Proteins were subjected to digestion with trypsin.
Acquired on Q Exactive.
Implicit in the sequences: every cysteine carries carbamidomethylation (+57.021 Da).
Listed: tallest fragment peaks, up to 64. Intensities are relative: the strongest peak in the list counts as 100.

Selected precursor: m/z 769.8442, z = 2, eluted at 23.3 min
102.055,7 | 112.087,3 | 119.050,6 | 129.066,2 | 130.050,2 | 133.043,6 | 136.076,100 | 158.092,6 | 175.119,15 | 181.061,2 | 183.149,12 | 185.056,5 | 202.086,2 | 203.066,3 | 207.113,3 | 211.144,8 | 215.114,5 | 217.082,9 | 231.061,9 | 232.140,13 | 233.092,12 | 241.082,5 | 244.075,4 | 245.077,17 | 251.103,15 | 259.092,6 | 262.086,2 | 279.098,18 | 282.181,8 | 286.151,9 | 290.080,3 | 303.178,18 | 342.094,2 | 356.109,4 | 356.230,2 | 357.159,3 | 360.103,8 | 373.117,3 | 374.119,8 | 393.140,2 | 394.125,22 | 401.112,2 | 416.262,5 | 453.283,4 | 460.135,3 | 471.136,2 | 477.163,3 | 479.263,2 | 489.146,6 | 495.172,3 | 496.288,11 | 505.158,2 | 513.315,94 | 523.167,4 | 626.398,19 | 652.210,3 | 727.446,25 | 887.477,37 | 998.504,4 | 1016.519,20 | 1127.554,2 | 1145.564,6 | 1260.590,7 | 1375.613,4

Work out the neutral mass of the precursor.
1537.674 Da, the result of (m/z minus 1.00728) times 2.

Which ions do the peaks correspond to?
- y1, 175.119
- y2, 232.140
- y3, 303.178
- y4, 416.262
- y5, 513.315
- y6, 626.398
- y7, 727.446
- y8, 887.477
- y9, 1016.519
- y10, 1145.564
- y11, 1260.590
- y12, 1375.613
- b2, 279.098
- b3, 394.125
- b4, 523.167
- b5, 652.210
- y1-NH3, 158.092
- y2-NH3, 215.114
- y3-NH3, 286.151
- y5-NH3, 496.288
- y9-H2O, 998.504
- y10-H2O, 1127.554
- b4-H2O, 505.158
- a2, 251.103
- a4, 495.172
- int(AG), 129.066
- int(LP-CO), 183.149
- int(DD-CO), 203.066
- int(LP), 211.144
- int(DE-CO), 217.082
- int(DD), 231.061
- int(EE-H2O), 241.082
- int(CT-H2O), 244.075
- int(DE), 245.077
- int(EE), 259.092
- int(CT), 262.086
- int(PIA), 282.181
- int(EC), 290.080
- int(DDE-H2O), 342.094
- int(DEE-H2O), 356.109
- int(DDE), 360.103
- int(DEE), 374.119
- int(DDEE), 489.146
- E immonium, 102.055
- R-NH3 immonium, 112.087
- C(cam) immonium, 133.043
- Y immonium, 136.076

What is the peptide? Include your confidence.
YDDEECTLPIAGR (99%)

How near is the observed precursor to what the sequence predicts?
Theoretical m/z = 769.8432, thus error = +1.3 ppm.

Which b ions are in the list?
b2, b3, b4 and b5.

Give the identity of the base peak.
For m/z 136.076, the assignment is Y immonium: the immonium ion of tyrosine.

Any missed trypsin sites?
Count: 0.